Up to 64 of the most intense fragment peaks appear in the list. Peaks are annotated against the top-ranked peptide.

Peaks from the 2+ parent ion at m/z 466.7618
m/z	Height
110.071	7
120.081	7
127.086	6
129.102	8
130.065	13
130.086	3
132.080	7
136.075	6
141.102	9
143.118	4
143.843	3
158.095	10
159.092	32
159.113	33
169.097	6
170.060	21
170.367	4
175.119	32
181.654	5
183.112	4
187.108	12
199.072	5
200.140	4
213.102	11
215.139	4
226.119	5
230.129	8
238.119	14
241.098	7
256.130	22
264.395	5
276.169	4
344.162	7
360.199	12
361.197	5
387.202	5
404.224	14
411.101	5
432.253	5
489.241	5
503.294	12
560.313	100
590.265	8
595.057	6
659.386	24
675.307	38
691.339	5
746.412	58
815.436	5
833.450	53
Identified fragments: {"y1-NH3": 158.10, "a2": 159.11, "b2-H2O": 169.10, "y1": 175.12, "b2": 187.11, "b3-H2O": 256.13, "y2": 276.17, "y3-NH3": 387.20, "y3": 404.22, "y4": 503.29, "y5": 560.31, "y6": 659.39, "y7": 746.41, "y8-H2O": 815.44, "y8": 833.45}
Suggested sequence: VSSVGVQTR [0.99]
PTMs: none
Calculated monoisotopic mass: 931.5087 Da
Explained intensity: 57%
Protein match: Uncharacterized oxidoreductase Rv1543 (Rv1543, P9WGS1)
Protein positions: 192-200
Taxon: Mycobacterium tuberculosis
Observed mass: 931.509 Da
Termini: one end was not made by the enzyme

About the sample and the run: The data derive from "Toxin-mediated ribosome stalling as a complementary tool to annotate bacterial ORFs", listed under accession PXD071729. The sample was taken from Mycobacterium tuberculosis H37Rv. Proteolytic enzyme: trypsin. The measurements were made on Orbitrap Eclipse.